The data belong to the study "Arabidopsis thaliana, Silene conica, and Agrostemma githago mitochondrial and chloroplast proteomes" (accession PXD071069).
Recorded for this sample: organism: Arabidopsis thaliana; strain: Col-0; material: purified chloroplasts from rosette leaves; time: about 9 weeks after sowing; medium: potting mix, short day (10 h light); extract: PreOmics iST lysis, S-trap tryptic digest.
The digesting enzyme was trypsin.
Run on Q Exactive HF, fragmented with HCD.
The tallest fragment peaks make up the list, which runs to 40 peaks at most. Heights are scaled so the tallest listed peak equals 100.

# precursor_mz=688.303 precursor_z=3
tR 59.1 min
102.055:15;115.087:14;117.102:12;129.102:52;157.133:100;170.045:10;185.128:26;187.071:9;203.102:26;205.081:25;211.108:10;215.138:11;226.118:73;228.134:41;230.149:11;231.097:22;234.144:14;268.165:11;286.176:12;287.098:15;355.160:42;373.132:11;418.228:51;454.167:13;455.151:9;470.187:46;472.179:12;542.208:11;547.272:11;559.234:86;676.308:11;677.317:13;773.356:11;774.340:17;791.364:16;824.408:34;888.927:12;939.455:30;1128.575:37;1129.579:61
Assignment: VQFNTSNIEGGGDGQPQEDA [0.90]
PTMs: none
Calculated mass: 2061.8876 Da
Measured neutral mass: 2061.887 Da
Order not fixed by the main ion series: V1-Q2, F3-S6, I8-Q15, P16-E18, D19-A20
Marked peaks: 102.055: imm(E), 187.071: y2-H2O, 205.081: y2, 211.108: b2-NH3, 228.134: b2, 287.098: internal GGGD, 355.160: internal PQE, 373.132: internal QED, 470.187: internal PQED, 542.208: y5-NH3, 559.234: y5, 677.317: b6, 773.356: b7-H2O, 774.340: b7-NH3, 791.364: b7